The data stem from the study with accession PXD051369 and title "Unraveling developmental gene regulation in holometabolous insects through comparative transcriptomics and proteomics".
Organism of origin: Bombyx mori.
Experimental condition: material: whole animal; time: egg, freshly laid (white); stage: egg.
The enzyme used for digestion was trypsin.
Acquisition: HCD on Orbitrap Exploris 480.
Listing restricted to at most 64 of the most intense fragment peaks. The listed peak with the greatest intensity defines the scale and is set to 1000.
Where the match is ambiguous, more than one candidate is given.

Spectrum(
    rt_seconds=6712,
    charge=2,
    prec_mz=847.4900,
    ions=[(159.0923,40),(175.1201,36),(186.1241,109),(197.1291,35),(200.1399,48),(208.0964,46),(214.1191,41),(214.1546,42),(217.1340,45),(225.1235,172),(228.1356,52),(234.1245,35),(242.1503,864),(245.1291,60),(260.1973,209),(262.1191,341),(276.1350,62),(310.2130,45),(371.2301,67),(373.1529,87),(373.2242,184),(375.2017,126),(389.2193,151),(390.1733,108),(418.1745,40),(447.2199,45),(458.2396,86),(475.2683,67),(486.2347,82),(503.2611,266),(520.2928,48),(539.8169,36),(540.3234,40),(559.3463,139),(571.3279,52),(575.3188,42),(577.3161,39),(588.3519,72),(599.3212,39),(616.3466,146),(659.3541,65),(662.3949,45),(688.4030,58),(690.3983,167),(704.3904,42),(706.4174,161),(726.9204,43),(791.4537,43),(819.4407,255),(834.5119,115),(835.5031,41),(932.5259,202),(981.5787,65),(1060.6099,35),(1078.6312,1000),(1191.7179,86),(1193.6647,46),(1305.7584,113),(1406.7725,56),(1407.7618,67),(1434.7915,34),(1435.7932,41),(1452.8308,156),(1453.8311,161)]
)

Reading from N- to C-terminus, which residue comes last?
Residue: lysine (K).

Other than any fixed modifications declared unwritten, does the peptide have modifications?
None to report.

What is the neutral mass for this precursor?
Result 1692.965 Da; calc: (m/z − 1.00728) × 2.

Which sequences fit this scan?
1. LQFNIPFKFGIEIK, confident, 99%

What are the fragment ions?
{"y9": 1078.6312, "b2": 242.1503, "int(FN)": 262.1191, "b4": 503.2611, "y2": 260.1973, "int(PFK)": 373.2242, "b2-NH3": 225.1235, "int(PFKFGI)": 690.3983, "y12 isotope": 1453.8311, "y6": 706.4174, "y12": 1452.8308, "b3": 389.2193, "b5": 616.3466, "y5": 559.3463, "int(FNI)": 375.2017, "y7": 834.5119, "y10": 1191.7179, "b4-NH3": 486.2347, "a5": 588.3519, "a4": 475.2683, "y3-H2O": 371.2301, "y8": 981.5787, "int(QF)": 276.1350, "int(PF)": 245.1291, "y6-H2O": 688.4030, "int(NI)": 228.1356, "int(NI-CO)": 200.1399, "int(PFKF)": 520.2928, "int(PF-CO)": 217.1340, "y12^2+": 726.9204, "a2": 214.1546, "y12-NH3": 1435.7932, "y9^2+ isotope": 540.3234, "int(PFKFG)": 577.3161, "b5-NH3": 599.3212, "y9^2+": 539.8169, "int(FN-CO)": 234.1245, "b12": 1434.7915}

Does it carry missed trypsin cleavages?
missed=1; after K8.

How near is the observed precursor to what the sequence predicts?
Error +3.0 ppm vs. calculated m/z 847.4874.

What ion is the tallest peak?
The identity of the m/z 1078.6312 peak is y9: the last 9 residues (PFKFGIEIK), charge 1+.